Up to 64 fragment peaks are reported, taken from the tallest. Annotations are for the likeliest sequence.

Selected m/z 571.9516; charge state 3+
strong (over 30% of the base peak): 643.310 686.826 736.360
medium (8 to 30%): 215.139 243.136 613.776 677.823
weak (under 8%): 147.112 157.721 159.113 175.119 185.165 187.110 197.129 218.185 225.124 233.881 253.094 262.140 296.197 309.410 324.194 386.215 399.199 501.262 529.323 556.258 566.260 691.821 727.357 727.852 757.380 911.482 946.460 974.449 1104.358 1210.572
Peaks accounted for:
  147.11 y1 +K
  262.14 y2 +D
  399.20 y3 +H
  643.31 y11++
  686.83 y12++ +S
  736.36 y13++ +V
  243.14 b2 +EL
  1210.57 y10-H2O
  677.82 y12-H2O++
  727.36 y13-H2O++
  727.85 y13-NH3++
  225.12 b2-H2O
  324.19 b3-H2O
  215.14 a2
  159.11 internal VS-CO
  187.11 internal VS
  253.09 internal HD
Interpretation: ELVSGTTDRENLHDK
Conf.: 99%
Backbone bonds with an ion: 6 of 14

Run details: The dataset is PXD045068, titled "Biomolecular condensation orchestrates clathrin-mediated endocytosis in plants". Sample from Arabidopsis thaliana. The study asks how the disordered TPLATE complex subunits AtEH1 and AtEH2 drive biomolecular condensation during clathrin-mediated endocytosis in plants. Proximity labelling with AtEH1 fused to TurboID in Arabidopsis cell suspension cultures identified proximal proteins, compared against a large set of TurboID experiments with unrelated baits. Recorded for this sample: strain: PSB-D; material: cell suspension culture. The digestion used trypsin. Source instrument: Q Exactive.